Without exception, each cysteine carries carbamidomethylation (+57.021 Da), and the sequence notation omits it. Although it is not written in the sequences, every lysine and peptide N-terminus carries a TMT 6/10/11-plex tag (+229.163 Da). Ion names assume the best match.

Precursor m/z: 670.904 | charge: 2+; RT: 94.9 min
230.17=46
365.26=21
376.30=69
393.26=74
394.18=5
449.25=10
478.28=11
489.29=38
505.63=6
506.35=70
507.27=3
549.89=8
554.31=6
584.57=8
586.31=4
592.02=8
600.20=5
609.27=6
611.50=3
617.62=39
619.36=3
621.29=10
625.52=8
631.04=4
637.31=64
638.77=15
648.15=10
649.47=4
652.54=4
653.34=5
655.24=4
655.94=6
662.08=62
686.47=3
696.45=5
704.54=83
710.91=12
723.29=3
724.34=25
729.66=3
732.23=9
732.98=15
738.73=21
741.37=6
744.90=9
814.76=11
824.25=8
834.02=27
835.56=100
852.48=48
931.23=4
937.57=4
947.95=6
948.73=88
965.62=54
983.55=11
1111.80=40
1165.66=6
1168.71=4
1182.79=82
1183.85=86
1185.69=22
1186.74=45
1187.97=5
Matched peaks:
* 376.30 = y1 +K
* 489.29 = y2 +I
* 617.62 = y3 +Q
* 704.54 = y4 +S
* 835.56 = y5 +M
* 948.73 = y6 +L
* 393.26 = b1 +Y
* 506.35 = b2 +L
* 637.31 = b3 +M
* 724.34 = b4 +S
* 852.48 = b5 +Q
* 965.62 = b6 +I
* 686.47 = y4-18
* 619.36 = b3-18
* 365.26 = a1
* 478.28 = a2
* 609.27 = a3
* 696.45 = a4
* 937.57 = a6
* 662.08 = precursor-18(2+)
* 394.18 = b1 M+1
* 507.27 = b2 M+1
Candidate: YLMSQIK - 0.99
Calculated monoisotopic mass: 1339.7939 Da
Source protein: Plant auxin-responsive GH3 (PAPYR_1798, A0ABQ8UVT7)
Position in protein: 50-56
Species: Paratrimastix pyriformis
Observed mass: 1339.793 Da
Residues the ladder does not order: none

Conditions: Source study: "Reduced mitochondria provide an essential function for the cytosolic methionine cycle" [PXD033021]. This one is from Paratrimastix pyriformis. Experimental condition: material: cells; tmt channels: differential centrifugation subcellular fractions (LOPIT). Digestion was done with trypsin. Instrument used: Orbitrap Fusion. Fragmentation used: CID. Low-resolution MS/MS; allow 0.5 m/z on fragment masses.